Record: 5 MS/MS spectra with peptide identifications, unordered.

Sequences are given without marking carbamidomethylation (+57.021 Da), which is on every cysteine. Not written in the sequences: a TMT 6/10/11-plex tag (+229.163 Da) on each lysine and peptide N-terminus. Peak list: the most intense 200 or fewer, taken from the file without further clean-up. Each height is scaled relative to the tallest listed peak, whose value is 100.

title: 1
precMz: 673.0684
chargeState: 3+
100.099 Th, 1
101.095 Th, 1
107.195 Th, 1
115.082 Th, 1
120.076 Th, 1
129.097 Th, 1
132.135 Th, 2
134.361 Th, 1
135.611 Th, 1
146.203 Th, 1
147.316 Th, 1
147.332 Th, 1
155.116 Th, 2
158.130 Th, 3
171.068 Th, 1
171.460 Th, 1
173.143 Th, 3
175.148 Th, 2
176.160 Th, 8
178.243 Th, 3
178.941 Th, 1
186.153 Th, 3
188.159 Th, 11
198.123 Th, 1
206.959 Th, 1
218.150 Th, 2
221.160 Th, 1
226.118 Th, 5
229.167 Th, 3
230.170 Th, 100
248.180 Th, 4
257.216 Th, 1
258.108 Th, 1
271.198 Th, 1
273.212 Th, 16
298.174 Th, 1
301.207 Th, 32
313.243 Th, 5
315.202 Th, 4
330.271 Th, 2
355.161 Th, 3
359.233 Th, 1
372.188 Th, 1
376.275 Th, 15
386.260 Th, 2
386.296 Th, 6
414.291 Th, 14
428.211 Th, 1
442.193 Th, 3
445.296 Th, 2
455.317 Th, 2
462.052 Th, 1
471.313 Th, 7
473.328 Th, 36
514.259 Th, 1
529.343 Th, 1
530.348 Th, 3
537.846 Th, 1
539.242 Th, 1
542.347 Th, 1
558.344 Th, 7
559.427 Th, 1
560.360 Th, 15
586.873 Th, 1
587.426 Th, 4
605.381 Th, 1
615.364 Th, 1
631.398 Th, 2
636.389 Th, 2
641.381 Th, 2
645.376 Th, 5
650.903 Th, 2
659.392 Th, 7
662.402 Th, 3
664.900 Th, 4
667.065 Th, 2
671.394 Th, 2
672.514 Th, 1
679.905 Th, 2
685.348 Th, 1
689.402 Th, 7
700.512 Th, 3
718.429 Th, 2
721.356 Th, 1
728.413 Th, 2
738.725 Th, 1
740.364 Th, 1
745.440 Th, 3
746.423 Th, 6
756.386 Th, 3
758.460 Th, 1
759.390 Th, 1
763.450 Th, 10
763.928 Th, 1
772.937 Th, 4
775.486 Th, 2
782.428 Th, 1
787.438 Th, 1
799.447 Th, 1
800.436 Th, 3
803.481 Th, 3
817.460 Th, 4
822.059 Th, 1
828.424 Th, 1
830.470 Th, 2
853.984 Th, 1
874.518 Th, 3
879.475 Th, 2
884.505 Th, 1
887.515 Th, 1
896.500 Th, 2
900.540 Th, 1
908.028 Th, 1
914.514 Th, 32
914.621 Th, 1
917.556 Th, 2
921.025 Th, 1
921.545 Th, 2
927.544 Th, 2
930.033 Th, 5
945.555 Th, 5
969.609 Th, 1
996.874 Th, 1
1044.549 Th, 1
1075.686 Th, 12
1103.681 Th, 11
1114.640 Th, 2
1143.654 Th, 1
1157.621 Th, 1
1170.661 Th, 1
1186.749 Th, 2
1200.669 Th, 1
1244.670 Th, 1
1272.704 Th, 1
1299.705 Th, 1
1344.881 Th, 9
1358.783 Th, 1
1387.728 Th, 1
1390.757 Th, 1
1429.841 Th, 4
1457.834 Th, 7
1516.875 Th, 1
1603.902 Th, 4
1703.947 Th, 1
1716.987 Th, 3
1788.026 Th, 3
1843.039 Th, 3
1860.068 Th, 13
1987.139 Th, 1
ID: AIGSTSKPQESPK
P(correct): 0.99
What each peak is: 230.170: cleaved tag, 473.328: y2, 914.514: y6, 301.207: b1, 273.212: a1, 560.360: y3, 376.275: y1, 414.291: b2, 1075.686: a7, 1103.681: b7, 689.402: y4, 558.344: b4, 659.392: b5, 471.313: b3, 1457.834: b10, 386.296: a2, 746.423: b6, 226.118: int(PQ), 1603.902: y11, 817.460: y5, 772.937: b11^2, 1429.841: a10, 664.900: b9^2, 530.348: a4, 800.436: y5-NH3, 442.193: int(PQES), 355.161: int(PQE), 1716.987: y12, 636.389: y7^2, 631.398: a5, 728.413: b6-H2O, 679.905: y8^2, 896.500: y6-H2O, 671.394: y4-H2O, 718.429: a6, 641.381: b5-H2O, 667.065: parent-H2O^3, 445.296: int(SK), 455.317: y2-H2O, 542.347: y3-H2O, 799.447: y5-H2O, 258.108: int(QE), 539.242: int(PQESP), 763.928: b11-H2O^2, 198.123: int(PQ-CO)

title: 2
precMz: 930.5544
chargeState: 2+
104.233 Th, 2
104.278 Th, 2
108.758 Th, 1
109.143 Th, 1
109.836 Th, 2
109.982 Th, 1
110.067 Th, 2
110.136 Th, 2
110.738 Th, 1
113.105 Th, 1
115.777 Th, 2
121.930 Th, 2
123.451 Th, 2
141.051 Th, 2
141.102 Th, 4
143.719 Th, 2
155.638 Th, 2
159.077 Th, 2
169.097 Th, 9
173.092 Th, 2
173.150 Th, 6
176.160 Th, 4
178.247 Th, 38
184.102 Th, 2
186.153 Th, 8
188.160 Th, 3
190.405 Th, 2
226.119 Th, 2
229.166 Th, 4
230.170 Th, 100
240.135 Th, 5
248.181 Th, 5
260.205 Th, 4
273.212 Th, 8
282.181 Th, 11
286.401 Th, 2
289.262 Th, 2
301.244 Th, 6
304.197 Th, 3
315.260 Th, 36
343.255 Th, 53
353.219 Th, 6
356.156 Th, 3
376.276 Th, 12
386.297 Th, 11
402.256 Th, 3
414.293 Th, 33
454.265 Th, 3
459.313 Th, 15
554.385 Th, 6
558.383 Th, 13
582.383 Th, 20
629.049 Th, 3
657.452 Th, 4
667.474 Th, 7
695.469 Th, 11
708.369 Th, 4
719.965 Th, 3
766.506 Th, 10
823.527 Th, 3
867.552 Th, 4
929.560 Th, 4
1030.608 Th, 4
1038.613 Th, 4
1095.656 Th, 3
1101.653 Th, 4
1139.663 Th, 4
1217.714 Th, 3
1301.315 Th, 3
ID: LAPALATGNTVVM(+15.99)K
P(correct): 0.99
What each peak is: 230.170: cleaved tag, 343.255: b1, 315.260: a1, 414.293: b2, 582.383: b4, 459.313: y2-CH4SO, 558.383: y3-CH4SO, 376.276: y1, 282.181: int(PAL), 386.297: a2, 695.469: b5, 766.506: b6, 667.474: a5, 353.219: int(APAL), 554.385: a4, 240.135: int(APA), 929.560: y7-CH4SO, 1101.653: y9-CH4SO, 1139.663: b10, 867.552: b7, 1038.613: b9, 657.452: y4-CH4SO, 1030.608: y8-CH4SO, 454.265: int(PALAT)

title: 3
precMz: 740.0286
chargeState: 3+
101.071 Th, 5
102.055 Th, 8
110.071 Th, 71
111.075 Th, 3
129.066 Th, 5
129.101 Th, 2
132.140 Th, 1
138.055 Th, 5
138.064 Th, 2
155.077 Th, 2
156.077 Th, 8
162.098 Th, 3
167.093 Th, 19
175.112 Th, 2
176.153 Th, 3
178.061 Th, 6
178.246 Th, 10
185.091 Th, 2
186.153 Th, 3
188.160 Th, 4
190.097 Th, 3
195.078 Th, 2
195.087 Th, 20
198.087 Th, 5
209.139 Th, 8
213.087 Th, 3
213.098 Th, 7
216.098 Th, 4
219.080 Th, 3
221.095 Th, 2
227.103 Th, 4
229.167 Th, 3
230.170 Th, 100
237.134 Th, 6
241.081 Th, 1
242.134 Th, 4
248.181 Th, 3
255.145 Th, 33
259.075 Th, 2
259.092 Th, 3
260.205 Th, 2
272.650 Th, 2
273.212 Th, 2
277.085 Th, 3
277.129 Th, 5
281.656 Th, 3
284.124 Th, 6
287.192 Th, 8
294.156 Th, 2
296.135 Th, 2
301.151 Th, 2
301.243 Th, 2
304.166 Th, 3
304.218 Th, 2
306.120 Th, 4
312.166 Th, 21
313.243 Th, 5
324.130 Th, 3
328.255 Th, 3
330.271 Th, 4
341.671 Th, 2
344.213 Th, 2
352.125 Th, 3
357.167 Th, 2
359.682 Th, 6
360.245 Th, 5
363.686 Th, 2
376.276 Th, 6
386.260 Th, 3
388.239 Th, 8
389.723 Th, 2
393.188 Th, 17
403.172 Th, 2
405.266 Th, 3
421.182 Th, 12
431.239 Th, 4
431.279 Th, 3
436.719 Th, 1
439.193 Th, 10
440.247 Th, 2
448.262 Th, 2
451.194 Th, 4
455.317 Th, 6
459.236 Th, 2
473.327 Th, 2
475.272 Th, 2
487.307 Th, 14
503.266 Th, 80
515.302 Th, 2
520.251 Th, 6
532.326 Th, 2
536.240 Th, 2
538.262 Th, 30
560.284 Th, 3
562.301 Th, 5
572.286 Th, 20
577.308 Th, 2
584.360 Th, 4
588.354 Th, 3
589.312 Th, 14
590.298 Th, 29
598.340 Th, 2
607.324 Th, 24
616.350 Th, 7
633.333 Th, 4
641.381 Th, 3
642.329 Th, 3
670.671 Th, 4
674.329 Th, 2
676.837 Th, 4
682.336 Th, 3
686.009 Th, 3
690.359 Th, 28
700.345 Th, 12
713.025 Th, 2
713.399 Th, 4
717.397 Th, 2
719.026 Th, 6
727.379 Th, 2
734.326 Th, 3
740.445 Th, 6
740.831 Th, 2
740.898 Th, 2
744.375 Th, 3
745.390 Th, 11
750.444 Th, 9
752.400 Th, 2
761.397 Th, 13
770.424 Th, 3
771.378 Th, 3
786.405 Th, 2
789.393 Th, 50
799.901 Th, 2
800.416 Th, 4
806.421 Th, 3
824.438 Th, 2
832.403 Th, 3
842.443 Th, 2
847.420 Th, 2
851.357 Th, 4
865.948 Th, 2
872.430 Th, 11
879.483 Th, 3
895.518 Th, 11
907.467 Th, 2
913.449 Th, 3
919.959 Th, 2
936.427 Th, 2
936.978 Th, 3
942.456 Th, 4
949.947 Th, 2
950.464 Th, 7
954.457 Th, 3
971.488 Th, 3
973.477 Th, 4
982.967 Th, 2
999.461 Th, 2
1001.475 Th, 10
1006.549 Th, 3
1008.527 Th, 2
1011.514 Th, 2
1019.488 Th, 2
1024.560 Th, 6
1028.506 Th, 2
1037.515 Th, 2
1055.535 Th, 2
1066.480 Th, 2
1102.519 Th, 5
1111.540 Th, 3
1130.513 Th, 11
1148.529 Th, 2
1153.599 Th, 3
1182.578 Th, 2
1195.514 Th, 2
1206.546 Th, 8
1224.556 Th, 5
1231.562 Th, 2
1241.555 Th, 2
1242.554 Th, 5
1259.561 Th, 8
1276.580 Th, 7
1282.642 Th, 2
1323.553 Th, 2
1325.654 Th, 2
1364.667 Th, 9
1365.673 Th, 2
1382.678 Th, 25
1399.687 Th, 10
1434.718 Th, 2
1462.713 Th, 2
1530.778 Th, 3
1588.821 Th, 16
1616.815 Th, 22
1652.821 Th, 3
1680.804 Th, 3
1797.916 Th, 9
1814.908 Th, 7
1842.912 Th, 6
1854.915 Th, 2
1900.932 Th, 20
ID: GTDSQAM(+15.99)EEEKPEGHV
P(correct): 0.99
What each peak is: 230.170: cleaved tag, 503.266: b3, 110.071: Imm-H, 789.393: b6, 255.145: y2, 538.262: y5, 590.298: b4, 1616.815: b11-CH4SO, 312.166: y3, 572.286: b4-H2O, 761.397: a6, 700.345: b5-H2O, 421.182: int(PEGH), 895.518: y6, 745.390: int(EEEK), 1130.513: b9-CH4SO, 872.430: b7-CH4SO, 1001.475: b8-CH4SO, 388.239: b2, 102.055: Imm-E, 1259.561: b10-CH4SO, 287.192: b1, 616.350: int(EEK), 1842.912: b13-CH4SO, 284.124: int(PEG), 237.134: y2-H2O, 1024.560: y7, 520.251: y5-H2O, 101.071: Imm-Q, 562.301: a4, 360.245: a2, 584.360: int(EKP), 306.120: int(EGH-H2O), 713.399: int(EEKP), 111.075: Imm-H isotope, 1006.549: y7-H2O, 1652.821: a11, 324.130: int(EGH), 641.381: int(KPEG), 1680.804: b11, 832.403: b11-NH3^2, 771.378: b6-H2O, 1153.599: y8, 598.340: int(EEK-H2O), 448.262: y6^2, 936.427: b7, 1282.642: y9, 1323.553: b10, 577.308: y8^2, 294.156: y3-H2O, 475.272: a3

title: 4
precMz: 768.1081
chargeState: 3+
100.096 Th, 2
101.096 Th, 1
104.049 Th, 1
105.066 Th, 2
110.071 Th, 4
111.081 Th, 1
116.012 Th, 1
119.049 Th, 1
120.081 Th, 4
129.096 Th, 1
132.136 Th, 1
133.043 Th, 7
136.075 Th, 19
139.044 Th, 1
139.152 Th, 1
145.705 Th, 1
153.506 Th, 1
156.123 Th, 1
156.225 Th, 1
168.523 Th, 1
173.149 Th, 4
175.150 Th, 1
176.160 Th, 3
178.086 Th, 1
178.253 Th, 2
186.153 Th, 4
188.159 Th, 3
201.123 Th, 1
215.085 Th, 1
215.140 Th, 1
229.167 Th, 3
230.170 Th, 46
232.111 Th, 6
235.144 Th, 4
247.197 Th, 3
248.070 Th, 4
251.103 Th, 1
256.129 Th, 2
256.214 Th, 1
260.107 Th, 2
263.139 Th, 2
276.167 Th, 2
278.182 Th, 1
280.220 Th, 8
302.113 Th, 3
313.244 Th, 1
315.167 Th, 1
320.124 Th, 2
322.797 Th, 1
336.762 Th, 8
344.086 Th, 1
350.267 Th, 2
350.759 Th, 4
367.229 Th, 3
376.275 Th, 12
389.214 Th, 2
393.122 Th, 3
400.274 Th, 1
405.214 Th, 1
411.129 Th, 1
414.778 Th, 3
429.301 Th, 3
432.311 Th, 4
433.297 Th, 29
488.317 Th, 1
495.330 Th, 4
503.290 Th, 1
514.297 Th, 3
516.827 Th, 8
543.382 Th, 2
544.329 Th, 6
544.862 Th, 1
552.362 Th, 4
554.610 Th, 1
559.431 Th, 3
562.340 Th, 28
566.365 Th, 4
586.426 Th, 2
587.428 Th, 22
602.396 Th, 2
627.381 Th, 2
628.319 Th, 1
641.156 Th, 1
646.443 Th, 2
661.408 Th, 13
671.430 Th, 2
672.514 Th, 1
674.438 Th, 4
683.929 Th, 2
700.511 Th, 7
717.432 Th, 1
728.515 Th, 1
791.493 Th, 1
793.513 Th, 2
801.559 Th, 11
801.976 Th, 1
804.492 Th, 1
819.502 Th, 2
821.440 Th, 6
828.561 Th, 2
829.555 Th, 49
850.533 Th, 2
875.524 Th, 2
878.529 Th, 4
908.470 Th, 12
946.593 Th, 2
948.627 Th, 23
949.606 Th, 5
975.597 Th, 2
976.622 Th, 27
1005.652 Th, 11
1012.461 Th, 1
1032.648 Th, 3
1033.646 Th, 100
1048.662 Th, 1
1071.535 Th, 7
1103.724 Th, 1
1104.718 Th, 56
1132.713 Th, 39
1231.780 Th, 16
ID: KIEFGVVYSCVEGK
P(correct): 0.99
What each peak is: 1033.646: b5, 1104.718: a6, 829.555: b3, 230.170: cleaved tag, 1132.713: b6, 433.297: y2, 562.340: y3, 976.622: b4, 948.627: a4, 587.428: b1, 136.075: Imm-Y, 1231.780: b7, 661.408: y4, 908.470: y6, 376.275: y1, 1005.652: a5, 801.559: a3, 1071.535: y7, 700.511: b2, 133.043: Imm-C(cam), 232.111: int(CV-CO), 544.329: y3-H2O, 821.440: y5, 248.070: int(SC), 350.759: b2^2, 235.144: int(VY-CO), 120.081: Imm-F, 559.431: a1, 260.107: int(CV), 263.139: int(VY), 672.514: a2, 251.103: int(YS)

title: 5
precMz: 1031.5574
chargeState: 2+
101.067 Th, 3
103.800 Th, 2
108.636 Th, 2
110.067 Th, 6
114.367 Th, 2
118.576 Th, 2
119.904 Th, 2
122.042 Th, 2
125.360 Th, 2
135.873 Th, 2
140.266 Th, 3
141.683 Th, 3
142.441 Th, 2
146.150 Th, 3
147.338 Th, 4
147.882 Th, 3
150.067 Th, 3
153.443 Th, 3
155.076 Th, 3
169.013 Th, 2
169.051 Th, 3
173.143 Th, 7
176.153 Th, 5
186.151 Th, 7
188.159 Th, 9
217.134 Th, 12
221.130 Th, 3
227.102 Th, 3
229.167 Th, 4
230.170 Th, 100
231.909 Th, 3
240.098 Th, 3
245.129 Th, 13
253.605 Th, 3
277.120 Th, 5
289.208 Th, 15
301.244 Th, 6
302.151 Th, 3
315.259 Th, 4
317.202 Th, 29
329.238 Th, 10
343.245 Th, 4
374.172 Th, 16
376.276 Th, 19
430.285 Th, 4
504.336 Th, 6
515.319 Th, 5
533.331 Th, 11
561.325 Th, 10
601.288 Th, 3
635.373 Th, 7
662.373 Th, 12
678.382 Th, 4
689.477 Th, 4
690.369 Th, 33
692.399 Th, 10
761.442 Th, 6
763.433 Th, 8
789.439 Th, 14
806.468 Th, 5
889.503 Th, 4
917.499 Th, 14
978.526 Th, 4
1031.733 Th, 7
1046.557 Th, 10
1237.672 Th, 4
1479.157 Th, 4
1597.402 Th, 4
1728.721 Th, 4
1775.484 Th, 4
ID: SPFEVQVGPEAGMQK
P(correct): 0.99
What each peak is: 230.170: cleaved tag, 690.369: b4, 317.202: b1, 376.276: y1, 374.172: int(PFE), 289.208: a1, 917.499: b6, 789.439: b5, 662.373: a4, 533.331: a3, 1046.557: y8, 692.399: y4, 561.325: b3, 763.433: y5, 635.373: y3, 504.336: y2, 761.442: a5, 889.503: a6

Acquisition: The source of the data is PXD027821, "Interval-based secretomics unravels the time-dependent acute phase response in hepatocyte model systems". The sample analysed here came from Homo sapiens. Digestion enzyme: trypsin. The instrument used was Q Exactive.